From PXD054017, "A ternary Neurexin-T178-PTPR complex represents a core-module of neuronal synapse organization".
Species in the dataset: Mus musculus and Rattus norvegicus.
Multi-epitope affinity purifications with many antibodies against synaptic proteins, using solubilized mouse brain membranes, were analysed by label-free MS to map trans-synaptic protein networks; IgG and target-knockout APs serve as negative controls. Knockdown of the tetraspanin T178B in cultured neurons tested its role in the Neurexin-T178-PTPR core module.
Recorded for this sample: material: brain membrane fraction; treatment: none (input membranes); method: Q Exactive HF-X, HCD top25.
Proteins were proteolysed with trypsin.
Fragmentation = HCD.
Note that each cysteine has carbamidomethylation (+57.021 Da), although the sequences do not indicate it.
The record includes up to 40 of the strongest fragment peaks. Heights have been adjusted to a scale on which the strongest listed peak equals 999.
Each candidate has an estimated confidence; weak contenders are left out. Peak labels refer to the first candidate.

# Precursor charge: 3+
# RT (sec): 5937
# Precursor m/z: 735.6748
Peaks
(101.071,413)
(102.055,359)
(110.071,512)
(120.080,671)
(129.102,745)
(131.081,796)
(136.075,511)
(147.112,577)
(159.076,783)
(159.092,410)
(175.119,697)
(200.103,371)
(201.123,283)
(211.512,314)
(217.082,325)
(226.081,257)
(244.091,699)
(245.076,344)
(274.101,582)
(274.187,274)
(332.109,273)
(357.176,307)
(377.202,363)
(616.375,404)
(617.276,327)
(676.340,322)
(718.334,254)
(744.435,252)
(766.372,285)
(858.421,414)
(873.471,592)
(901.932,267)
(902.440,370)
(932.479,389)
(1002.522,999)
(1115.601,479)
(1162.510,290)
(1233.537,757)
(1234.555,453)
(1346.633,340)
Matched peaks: y1 (175.119), y2 (274.187), y10 (1162.510), y11 (1233.537), y11++ (617.276), y12 (1346.633), y16++ (858.421), y17++ (901.932), b2 (159.076), b3 (274.101), a2 (131.081), int DES (332.109), immonium Q (101.071), immonium E (102.055), immonium H (110.071), immonium Y (136.075), y17++ 13C (902.440), y11 13C (1234.555)
Putative IDs:
1. SADESGQALLAAS(+27.99)HYASDEVR | 0.75
2. SADESGQALLAASHYAS(+27.99)DEVR | 0.10
3. something unlisted | 0.15
Taxon: Mus musculus
Precursor neutral mass: 2204.003 Da